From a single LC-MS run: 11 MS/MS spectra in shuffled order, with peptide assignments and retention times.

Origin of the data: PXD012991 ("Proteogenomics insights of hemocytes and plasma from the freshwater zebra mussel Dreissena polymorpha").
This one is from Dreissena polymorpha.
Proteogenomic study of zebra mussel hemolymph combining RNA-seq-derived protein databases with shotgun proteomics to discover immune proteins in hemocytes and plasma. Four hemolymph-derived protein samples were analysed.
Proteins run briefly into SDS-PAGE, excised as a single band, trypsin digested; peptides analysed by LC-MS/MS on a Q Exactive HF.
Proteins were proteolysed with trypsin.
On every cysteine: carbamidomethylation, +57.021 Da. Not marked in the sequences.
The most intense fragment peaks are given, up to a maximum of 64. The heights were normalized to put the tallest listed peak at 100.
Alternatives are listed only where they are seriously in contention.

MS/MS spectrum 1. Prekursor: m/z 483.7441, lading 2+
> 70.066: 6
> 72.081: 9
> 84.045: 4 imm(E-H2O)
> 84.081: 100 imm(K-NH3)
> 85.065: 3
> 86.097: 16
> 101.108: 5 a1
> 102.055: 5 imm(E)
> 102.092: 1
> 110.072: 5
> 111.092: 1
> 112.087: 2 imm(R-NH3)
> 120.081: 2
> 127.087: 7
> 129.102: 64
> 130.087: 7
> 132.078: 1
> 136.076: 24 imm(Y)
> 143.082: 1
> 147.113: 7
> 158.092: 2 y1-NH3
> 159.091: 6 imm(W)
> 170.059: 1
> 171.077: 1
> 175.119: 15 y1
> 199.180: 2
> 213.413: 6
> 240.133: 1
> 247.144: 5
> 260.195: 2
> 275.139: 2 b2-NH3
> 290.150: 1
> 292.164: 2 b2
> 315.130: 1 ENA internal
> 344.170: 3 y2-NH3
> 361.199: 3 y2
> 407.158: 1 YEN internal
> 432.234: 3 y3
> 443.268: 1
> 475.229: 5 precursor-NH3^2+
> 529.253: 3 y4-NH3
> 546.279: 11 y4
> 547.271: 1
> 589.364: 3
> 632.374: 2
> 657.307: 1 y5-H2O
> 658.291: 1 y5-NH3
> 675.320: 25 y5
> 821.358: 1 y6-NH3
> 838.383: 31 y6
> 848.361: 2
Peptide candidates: {"KYENAWR": 0.99}
tR = 21.1 min

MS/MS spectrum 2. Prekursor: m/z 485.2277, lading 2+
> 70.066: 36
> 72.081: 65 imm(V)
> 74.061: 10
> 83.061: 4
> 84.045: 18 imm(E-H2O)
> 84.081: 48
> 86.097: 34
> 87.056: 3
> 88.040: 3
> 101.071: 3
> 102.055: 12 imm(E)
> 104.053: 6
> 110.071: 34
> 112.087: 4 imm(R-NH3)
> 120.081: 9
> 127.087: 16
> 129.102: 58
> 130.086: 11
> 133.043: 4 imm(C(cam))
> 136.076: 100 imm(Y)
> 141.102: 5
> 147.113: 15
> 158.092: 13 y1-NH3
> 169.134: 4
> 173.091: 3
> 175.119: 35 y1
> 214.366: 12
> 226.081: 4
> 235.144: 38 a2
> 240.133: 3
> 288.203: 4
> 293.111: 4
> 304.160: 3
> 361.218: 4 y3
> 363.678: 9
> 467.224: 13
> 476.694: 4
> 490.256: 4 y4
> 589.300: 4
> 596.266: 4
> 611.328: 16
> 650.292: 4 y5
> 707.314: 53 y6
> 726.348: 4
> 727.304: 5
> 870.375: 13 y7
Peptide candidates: {"VYGCEVSR": 0.99}
tR = 22.8 min

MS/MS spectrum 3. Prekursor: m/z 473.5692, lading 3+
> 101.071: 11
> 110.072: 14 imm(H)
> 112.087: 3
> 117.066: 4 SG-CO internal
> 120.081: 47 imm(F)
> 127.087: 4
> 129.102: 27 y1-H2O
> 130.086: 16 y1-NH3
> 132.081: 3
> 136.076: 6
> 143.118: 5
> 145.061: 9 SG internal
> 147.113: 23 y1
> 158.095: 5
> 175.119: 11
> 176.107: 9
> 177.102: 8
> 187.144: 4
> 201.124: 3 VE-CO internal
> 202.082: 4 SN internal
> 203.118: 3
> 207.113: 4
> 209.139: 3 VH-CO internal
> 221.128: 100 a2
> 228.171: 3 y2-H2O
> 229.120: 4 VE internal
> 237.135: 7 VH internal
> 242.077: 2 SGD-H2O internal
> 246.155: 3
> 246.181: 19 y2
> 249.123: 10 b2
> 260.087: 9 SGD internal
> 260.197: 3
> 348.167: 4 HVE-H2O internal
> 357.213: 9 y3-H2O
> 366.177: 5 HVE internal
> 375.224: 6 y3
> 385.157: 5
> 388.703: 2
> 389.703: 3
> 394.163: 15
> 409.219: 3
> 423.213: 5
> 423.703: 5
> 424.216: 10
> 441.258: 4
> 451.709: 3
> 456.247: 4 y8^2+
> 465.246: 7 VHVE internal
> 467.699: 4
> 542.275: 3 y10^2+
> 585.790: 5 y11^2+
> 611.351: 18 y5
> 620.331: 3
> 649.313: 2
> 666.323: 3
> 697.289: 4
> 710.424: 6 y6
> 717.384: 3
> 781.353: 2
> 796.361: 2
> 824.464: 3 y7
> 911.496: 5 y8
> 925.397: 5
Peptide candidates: {"TFSGDSNVHVEVK": 0.99}
tR = 33.0 min

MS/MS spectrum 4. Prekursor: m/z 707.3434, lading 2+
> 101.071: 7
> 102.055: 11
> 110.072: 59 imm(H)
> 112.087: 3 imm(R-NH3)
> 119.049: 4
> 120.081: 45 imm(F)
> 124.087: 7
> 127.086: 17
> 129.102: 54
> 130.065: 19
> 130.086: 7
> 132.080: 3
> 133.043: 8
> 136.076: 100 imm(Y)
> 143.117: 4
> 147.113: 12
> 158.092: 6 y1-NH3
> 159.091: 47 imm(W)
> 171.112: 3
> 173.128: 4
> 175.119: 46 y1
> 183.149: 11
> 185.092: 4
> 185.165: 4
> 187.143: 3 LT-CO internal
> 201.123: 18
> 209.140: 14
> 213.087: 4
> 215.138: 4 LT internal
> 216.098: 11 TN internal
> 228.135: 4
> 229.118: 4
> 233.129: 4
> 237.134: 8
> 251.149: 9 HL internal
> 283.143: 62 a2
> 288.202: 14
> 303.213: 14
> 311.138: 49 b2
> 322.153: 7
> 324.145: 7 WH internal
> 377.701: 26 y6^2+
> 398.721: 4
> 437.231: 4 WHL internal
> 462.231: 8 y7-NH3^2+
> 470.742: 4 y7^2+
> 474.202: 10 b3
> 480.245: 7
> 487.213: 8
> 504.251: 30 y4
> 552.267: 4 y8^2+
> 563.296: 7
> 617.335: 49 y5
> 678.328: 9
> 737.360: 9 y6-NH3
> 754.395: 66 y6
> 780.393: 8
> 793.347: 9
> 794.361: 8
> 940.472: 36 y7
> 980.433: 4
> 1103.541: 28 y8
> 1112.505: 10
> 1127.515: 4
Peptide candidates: {"YFYWHLTNNR": 0.90}
tR = 54.5 min

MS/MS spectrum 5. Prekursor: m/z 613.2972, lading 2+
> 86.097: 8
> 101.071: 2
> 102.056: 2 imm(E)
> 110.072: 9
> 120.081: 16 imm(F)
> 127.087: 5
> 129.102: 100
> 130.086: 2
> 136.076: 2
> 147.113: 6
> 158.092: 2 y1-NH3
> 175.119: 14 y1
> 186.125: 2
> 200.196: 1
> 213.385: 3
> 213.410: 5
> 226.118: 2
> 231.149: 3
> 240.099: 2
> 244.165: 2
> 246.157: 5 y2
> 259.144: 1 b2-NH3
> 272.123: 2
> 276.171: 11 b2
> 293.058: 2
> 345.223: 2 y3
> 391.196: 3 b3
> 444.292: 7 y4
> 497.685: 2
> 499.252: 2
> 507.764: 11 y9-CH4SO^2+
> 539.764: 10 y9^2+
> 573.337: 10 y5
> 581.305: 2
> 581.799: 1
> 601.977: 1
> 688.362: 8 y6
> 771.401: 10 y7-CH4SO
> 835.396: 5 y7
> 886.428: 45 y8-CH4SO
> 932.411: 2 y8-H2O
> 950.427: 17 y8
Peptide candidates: {"FKDM(+15.99)DEVVAR": 0.99}
tR = 24.7 min

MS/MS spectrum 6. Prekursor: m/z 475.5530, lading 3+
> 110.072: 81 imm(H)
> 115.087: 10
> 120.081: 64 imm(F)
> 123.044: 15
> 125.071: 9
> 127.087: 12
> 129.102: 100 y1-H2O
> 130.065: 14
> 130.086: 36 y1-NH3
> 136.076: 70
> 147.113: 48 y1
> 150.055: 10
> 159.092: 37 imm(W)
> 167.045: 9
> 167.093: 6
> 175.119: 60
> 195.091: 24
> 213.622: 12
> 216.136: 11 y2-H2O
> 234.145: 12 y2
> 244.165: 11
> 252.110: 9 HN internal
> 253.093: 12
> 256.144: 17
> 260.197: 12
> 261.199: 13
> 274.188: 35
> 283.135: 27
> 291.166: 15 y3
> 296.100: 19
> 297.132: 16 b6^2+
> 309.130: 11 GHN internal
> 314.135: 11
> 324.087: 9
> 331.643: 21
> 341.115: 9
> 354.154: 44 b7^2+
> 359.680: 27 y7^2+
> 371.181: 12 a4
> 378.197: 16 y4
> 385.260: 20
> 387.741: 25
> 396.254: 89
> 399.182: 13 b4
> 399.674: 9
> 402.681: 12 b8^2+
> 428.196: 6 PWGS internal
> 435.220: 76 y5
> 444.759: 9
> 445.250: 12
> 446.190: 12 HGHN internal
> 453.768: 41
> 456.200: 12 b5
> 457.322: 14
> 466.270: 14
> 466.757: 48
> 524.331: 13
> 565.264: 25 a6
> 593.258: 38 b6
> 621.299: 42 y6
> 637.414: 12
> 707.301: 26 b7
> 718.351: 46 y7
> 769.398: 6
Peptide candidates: {"GGFHGHNPWGSGSK": 0.99}
tR = 21.7 min

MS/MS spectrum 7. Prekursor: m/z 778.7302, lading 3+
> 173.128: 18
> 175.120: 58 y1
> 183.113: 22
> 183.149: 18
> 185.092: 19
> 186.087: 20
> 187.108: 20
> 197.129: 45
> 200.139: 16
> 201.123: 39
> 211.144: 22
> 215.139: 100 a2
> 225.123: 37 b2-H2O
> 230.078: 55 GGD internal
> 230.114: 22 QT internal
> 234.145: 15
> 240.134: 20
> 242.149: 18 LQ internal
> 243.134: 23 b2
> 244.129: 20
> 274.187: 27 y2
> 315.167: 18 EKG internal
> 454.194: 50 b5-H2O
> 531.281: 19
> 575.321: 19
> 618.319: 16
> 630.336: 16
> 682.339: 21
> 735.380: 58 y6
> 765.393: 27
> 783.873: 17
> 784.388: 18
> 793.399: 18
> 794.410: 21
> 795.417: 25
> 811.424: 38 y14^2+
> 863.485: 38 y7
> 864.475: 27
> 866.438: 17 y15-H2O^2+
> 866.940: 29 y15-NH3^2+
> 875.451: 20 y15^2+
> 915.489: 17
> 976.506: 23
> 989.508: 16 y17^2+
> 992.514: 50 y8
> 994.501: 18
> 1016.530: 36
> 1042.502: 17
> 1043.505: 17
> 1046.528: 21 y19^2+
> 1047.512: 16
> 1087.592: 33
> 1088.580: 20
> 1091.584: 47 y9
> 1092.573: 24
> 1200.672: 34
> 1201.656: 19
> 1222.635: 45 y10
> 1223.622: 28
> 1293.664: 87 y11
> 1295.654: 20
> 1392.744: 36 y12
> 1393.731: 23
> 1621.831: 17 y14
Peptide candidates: {"ELGGDLQTQVAMVEKGFQEVR": 0.99}
tR = 78.9 min

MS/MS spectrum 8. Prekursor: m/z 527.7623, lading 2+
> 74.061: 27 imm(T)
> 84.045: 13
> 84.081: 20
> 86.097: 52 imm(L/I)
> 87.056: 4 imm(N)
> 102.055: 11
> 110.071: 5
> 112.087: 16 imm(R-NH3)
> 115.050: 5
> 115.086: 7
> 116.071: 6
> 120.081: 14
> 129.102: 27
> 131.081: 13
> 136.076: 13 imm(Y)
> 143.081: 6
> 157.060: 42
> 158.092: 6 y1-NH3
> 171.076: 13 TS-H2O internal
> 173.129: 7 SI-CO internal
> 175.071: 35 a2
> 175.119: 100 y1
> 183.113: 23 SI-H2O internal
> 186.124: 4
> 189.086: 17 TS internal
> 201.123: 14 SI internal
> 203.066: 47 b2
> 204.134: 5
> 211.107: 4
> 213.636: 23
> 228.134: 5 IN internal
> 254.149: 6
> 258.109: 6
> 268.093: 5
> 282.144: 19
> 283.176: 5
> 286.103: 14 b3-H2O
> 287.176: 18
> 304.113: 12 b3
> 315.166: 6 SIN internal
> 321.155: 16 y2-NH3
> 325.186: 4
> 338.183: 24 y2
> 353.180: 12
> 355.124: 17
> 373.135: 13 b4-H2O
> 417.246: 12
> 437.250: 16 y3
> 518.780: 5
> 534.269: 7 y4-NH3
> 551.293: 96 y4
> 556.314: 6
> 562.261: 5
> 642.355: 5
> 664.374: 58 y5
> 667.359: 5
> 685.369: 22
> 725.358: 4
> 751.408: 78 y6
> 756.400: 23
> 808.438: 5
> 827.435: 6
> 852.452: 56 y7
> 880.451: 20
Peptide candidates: {"SDTSINVYR": 0.99}
tR = 35.1 min

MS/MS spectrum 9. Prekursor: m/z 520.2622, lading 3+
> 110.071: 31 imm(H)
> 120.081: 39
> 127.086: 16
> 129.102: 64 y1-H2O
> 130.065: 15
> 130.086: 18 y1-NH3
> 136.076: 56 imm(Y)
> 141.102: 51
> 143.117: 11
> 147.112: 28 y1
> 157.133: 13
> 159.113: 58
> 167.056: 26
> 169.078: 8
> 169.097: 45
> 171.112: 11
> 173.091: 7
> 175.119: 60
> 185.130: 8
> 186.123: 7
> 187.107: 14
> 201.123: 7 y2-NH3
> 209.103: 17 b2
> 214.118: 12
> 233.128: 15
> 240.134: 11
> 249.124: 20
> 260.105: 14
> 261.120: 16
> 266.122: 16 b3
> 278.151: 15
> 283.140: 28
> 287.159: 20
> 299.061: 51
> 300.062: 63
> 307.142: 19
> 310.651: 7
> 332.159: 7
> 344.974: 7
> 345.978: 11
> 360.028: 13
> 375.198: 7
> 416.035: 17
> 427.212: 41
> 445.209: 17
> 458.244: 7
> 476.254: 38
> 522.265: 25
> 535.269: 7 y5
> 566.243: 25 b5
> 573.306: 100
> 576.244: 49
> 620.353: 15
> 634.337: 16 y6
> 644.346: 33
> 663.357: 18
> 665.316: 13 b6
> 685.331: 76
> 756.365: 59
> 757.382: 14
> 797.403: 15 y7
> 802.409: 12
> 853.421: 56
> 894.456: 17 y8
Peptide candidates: {"AHGWNVPYVETSAK": 0.99}
Probably co-isolated: MQKEITALAPPTMK/3 at m/z 520.28, with b2 260.11, y2 278.15, y4 476.25, y5 573.31, y6 644.35, b7 802.41
tR = 47.6 min

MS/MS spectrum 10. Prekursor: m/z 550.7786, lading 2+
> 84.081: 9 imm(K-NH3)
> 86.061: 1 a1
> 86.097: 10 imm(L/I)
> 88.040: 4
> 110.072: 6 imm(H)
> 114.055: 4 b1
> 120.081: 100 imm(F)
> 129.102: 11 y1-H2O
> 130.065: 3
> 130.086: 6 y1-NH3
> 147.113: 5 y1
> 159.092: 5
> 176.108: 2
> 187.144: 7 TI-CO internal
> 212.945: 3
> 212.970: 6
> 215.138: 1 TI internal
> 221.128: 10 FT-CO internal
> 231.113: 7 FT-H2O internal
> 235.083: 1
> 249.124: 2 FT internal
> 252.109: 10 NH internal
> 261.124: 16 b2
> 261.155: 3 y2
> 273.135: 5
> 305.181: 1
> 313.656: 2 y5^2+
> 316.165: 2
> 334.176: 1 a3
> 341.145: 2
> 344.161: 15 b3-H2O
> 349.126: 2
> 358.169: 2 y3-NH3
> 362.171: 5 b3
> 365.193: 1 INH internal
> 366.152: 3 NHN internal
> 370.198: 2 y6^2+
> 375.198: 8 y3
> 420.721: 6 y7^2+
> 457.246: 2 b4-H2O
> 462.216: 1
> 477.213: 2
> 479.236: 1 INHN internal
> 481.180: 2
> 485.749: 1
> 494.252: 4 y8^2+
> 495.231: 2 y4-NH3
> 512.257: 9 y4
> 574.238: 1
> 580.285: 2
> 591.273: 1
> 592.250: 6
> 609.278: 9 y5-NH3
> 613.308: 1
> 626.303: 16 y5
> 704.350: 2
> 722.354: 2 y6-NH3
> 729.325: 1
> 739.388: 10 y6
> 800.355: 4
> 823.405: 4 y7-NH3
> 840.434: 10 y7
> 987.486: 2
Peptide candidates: {"(+42.01)-AFTINHNNK": 0.99}
tR = 37.5 min

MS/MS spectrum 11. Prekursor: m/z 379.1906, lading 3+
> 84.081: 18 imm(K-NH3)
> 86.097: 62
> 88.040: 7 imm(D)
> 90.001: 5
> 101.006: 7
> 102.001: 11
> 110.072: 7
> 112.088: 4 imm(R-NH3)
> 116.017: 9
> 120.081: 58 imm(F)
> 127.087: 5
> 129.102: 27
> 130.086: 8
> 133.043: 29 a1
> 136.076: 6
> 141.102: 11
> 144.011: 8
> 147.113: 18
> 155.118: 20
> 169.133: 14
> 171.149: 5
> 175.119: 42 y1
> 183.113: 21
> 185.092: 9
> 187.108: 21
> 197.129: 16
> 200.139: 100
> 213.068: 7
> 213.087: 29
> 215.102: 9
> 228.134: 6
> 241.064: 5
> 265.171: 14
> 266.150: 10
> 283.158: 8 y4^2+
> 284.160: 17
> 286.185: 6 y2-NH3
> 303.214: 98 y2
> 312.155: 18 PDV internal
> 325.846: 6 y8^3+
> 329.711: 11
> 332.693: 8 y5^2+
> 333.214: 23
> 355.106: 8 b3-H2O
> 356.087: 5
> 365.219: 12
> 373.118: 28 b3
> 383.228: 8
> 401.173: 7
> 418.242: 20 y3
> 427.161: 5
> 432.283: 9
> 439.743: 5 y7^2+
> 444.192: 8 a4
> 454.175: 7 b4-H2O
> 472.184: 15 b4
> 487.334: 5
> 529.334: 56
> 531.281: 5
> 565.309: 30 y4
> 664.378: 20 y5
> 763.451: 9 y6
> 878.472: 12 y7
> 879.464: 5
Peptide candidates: {"CPDVVFDKR": 0.99}
tR = 32.0 min